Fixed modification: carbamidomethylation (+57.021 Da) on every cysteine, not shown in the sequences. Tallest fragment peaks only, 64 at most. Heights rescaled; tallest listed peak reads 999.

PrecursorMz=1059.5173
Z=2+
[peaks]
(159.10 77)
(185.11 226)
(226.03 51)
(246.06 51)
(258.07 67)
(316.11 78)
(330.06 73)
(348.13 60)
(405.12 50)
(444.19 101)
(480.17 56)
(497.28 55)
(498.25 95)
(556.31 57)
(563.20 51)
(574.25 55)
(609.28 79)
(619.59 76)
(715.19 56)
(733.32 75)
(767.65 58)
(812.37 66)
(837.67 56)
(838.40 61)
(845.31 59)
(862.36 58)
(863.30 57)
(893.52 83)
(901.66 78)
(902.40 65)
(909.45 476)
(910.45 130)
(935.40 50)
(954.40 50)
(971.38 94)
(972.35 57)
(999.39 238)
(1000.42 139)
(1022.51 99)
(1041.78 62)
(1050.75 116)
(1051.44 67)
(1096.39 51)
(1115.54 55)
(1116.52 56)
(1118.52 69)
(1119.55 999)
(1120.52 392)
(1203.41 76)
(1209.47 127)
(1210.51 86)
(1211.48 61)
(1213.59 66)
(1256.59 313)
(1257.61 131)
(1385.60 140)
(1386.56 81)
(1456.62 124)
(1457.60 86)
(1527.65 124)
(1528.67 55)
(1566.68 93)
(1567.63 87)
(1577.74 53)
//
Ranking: {"WEQFAAEHPLPGSGLPTDR(+10)": "99%"}
Precursor mass error: -0.2 ppm
Explained intensity: 71%
Bonds covered: 12 of 18
From protein: Serine/threonine-protein kinase D2 (PRKD2, Q9BZL6)
Residues: 837-855
Precursor neutral mass: 2117.020 Da
Order not shown by the fragments: W1-E2, G12-L15, P16-D18
Matched peaks:
y(1): 185.11
b(2): 316.11
b(3): 444.19
y(4)-H2O: 480.17
y(4): 498.25
a(4): 563.20
b(4)-NH3: 574.25
b(6)-H2O: 715.19
b(6): 733.32
y(8): 812.37
b(7)-NH3: 845.31
b(7): 862.36
y(9): 909.45
y(9) isotope: 910.45
a(8): 971.38
b(8): 999.39
b(8) isotope: 1000.42
y(10): 1022.51
precursor-H2O(2+): 1050.75
b(9): 1096.39
y(11): 1119.55
y(11) isotope: 1120.52
b(10): 1209.47
b(10) isotope: 1210.51
y(12): 1256.59
y(12) isotope: 1257.61
y(13): 1385.60
y(13) isotope: 1386.56
y(14): 1456.62
y(14) isotope: 1457.60
y(15): 1527.65
y(15) isotope: 1528.67

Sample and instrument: The sample was sourced from Homo sapiens. Spectra from Orbitrap Fusion. Low-resolution MS/MS; allow 0.5 m/z on fragment masses.